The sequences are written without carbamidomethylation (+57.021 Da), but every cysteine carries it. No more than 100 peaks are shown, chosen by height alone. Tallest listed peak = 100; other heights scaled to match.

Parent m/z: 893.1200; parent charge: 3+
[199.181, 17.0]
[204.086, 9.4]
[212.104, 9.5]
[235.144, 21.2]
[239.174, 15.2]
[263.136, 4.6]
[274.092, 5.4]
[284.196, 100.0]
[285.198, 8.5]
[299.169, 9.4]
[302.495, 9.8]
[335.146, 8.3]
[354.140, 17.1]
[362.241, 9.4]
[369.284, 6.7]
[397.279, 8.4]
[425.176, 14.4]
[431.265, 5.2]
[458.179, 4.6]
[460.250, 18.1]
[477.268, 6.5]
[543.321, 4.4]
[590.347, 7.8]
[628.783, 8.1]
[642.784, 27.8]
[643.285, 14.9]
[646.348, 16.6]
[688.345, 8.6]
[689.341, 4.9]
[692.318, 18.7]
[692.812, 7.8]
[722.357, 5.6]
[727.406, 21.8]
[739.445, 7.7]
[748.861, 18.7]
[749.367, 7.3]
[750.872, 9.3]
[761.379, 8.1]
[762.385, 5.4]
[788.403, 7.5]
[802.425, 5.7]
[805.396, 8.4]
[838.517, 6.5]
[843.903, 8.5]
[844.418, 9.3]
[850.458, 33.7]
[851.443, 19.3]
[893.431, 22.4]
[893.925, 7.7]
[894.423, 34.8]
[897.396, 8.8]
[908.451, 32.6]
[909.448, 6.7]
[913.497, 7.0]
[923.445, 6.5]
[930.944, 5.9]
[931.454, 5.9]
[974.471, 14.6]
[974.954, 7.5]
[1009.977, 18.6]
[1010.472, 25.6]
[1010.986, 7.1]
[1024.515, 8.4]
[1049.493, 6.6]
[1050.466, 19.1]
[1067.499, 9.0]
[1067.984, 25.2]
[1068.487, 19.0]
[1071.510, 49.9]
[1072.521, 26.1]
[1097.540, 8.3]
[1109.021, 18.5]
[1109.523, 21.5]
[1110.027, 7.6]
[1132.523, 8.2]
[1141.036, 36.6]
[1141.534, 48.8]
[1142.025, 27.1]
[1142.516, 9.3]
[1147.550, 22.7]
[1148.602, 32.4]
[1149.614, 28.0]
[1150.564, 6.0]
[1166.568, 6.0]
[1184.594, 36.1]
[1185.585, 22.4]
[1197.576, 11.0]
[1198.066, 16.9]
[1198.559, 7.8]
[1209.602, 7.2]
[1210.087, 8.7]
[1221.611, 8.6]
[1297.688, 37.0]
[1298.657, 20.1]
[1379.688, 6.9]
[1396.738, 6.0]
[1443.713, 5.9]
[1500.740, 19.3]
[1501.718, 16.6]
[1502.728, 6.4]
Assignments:
284.20 → b(3)+
285.20 → b(3)+ 13C
362.24 → y(3)+
369.28 → a(4)+
397.28 → b(4)+
477.27 → y(4)+
590.35 → y(5)+
722.36 → y(13)++
727.41 → y(6)+
750.87 → y(14)++
843.90 → y(15)++
913.50 → y(8)+
930.94 → y(17)++
974.47 → y(18)++
1009.98 → y(19)++
1010.47 → y(19)++ 13C
1067.50 → y(20)++
1109.02 → y(21)-CH4SO++
1109.52 → y(21)-CH4SO++ 13C
1110.03 → y(21)-CH4SO++ 13C2
1132.52 → y(21)-NH3++
1141.04 → y(21)++
1141.53 → y(21)++ 13C
1197.58 → y(22)++
1443.71 → y(13)+
1500.74 → y(14)+
Likeliest peptide: GLLIFDASSSWGPQM[+15.9949]SASVHLDSKK
Est. probability: 90%
PTMs: oxidation on M15 | Molecular formula: C118H185N31O38S | Theoretical neutral mass: 2676.3218 Da | Cleavages seen: 14 of 24 | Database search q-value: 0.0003 | Neutral mass: 2676.338 Da
Further peaks fit a co-eluting peptide: YVSHFETEGPHVLLYFDSVPTSR (3+), giving b(2)+ 263.14, y(4)+ 460.25, y(6)+ 646.35, y(7)+ 761.38, y(9)+ 1071.51, y(10)+ 1184.59, y(12)+ 1396.74

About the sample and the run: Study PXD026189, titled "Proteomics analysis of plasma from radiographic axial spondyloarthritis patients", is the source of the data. Organism: Homo sapiens. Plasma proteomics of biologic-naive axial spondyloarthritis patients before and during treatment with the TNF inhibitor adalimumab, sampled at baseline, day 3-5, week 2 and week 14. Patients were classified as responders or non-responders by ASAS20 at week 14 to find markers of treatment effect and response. Recorded for this sample: material: depleted plasma; treatment: adalimumab; clinical group: axial spondyloarthritis, non-responder. The peptides come from proteins digested with trypsin. What were the spectra measured on? Q Exactive HF.